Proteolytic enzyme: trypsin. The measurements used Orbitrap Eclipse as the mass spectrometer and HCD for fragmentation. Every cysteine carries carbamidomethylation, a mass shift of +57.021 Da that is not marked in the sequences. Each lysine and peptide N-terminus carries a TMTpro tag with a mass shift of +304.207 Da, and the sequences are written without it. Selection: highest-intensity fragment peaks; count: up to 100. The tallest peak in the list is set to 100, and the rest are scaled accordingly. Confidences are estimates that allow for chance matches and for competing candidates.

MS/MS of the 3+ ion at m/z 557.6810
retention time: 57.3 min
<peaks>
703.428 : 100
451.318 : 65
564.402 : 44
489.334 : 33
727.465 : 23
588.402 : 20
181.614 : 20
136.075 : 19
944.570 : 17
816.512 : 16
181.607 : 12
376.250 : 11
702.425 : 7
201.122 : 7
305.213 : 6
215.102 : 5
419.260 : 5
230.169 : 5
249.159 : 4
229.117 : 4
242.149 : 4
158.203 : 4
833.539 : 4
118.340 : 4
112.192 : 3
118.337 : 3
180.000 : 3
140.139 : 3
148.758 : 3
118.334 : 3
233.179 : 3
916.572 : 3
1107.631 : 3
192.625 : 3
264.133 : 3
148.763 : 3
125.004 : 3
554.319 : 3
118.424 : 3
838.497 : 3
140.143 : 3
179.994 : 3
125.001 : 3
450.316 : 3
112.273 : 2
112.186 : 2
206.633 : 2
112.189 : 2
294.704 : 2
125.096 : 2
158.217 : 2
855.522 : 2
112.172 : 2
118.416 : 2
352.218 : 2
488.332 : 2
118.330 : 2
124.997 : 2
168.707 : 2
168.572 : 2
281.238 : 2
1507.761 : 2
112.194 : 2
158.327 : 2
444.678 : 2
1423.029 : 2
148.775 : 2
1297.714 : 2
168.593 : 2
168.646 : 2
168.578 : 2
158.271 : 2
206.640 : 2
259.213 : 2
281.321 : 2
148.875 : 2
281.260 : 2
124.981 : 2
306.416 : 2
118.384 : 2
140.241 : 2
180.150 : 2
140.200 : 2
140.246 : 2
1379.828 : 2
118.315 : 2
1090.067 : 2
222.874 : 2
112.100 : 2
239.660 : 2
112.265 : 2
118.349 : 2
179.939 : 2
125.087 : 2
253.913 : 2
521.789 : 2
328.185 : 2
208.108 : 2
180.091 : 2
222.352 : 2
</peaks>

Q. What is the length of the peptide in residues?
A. It contains 9 residues.

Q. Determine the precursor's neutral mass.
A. Evaluating 3 × (m/z − 1.00728) gives 1670.021 Da.

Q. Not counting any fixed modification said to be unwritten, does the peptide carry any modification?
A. No, none to report.

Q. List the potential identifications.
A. ALVDLQYIK
Assignment confidence: firm, 99%

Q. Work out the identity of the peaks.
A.
451.318,y1 +K
564.402,y2 +I
727.465,y3 +Y
855.522,y4 +Q
376.250,b1 +A
489.334,b2 +L
588.402,b3 +V
703.428,b4 +D
816.512,b5 +L
944.570,b6 +Q
1107.631,b7 +Y
838.497,y4-NH3
916.572,a6
201.122,int DL-CO
215.102,int VD
229.117,int DL
242.149,int LQ
328.185,int LVD
136.075,imm Y
305.213,intact tag